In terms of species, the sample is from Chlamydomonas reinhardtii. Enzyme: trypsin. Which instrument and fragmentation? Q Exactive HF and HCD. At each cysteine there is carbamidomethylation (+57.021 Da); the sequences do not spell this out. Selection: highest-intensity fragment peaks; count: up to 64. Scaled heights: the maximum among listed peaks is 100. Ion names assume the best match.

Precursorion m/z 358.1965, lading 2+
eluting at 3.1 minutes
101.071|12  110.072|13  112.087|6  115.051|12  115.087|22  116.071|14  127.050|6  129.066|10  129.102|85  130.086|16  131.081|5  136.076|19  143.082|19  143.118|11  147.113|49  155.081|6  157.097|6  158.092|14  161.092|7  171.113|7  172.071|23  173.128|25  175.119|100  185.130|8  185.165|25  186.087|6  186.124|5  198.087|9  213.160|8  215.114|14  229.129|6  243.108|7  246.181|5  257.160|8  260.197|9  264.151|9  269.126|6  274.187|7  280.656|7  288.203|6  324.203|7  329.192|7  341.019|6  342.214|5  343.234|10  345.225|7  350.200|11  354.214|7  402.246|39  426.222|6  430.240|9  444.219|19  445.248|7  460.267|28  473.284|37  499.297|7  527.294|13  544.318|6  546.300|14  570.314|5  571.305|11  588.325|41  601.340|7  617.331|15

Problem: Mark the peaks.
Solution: imm(R-NH3) = 112.09, b_2 = 115.05, y_1-NH3 = 158.09, b_3 = 172.07, y_1 = 175.12, GGA internal = 186.09, a_4 = 215.11, b_4 = 243.11, y_6-NH3++ = 264.15, y_2 = 288.20, y_3 = 345.23, y_4 = 402.25, y_5 = 473.28, y_6-NH3 = 527.29, y_6 = 544.32, y_7 = 601.34

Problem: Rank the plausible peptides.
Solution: GGGAAGGLR (almost certain, 99%)

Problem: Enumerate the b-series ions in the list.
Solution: b2, b3 and b4.

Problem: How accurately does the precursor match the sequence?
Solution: Using the theoretical m/z of 358.1959, one obtains an error of +1.6 ppm.

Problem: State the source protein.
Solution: Uncharacterized protein (CHLRE_04g213350v5, A0A2K3DTW4), residues 2823 to 2831 (other genes whose proteins hold it: 3).

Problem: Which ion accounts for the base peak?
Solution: The peak at m/z 175.119 comes from y_1, that is, the last residue (R), charge 1+.